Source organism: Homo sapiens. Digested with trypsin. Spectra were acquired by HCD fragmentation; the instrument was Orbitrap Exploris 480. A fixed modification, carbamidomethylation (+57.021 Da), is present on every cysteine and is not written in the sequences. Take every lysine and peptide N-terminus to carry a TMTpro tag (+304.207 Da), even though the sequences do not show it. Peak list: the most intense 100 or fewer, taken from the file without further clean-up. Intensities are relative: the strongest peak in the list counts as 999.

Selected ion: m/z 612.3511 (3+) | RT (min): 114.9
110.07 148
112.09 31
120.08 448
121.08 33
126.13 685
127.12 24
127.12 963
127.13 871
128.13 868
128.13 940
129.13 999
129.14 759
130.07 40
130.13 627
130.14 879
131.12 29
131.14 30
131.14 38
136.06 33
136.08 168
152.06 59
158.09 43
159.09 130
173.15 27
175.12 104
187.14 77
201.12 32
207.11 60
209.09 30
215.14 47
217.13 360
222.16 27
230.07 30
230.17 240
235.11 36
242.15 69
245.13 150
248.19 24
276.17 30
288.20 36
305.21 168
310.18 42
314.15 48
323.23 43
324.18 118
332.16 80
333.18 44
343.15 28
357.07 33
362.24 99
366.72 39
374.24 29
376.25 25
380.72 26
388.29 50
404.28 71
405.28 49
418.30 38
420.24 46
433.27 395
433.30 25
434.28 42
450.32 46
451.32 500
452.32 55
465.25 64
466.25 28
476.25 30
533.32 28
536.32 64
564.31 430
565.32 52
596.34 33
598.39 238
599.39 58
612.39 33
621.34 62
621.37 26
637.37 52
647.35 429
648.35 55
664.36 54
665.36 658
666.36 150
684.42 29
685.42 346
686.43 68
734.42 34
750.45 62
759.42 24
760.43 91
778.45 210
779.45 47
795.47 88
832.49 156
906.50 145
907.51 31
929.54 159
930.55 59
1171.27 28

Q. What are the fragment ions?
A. imm. F at 120.08, imm. F iso1 at 121.08, reporter ion at 126.13, reporter ion at 127.12, reporter ion at 127.12, reporter ion at 127.13, reporter ion at 128.13, reporter ion at 128.13, reporter ion at 129.13, reporter ion at 129.14, reporter ion at 130.13, reporter ion at 130.14, reporter ion at 131.14, reporter ion at 131.14, internal TL-CO at 187.14, internal FS-CO at 207.11, internal TL at 215.14, internal PF-CO at 217.13, internal FS at 235.11, internal LQ at 242.15, internal PF at 245.13, intact tag at 305.21, internal PFS-H2O at 314.15, internal PFS at 332.16, b1 at 362.24, a2 at 405.28, b2 at 433.27, b2 iso1 at 434.28, y1 at 451.32, y1 iso1 at 452.32, a3 at 536.32, b3 at 564.31, b3 iso1 at 565.32, y2 at 598.39, y2 iso1 at 599.39, a4 at 637.37, b4-H2O at 647.35, b4-H2O iso1 at 648.35, b4 at 665.36, b4 iso1 at 666.36, y3 at 685.42, y3 iso1 at 686.43, a5 at 750.45, b5-H2O at 760.43, b5 at 778.45, b5 iso1 at 779.45, y4 at 832.49, b6 at 906.50, b6 iso1 at 907.51, y5 at 929.54, y5 iso1 at 930.55

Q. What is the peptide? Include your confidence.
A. GAMTLQPFSFK (confidence 99%)

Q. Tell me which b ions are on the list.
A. b1, b2, b3, b4, b5 and b6.

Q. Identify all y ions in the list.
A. y1, y2, y3, y4 and y5.

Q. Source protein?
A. Leucine-rich repeat LGI family member 2 (LGI2, Q8N0V4), residues 463 to 473.

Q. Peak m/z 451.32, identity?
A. The ion at m/z 451.32 is y1, corresponding to the last residue (K), charge 1+.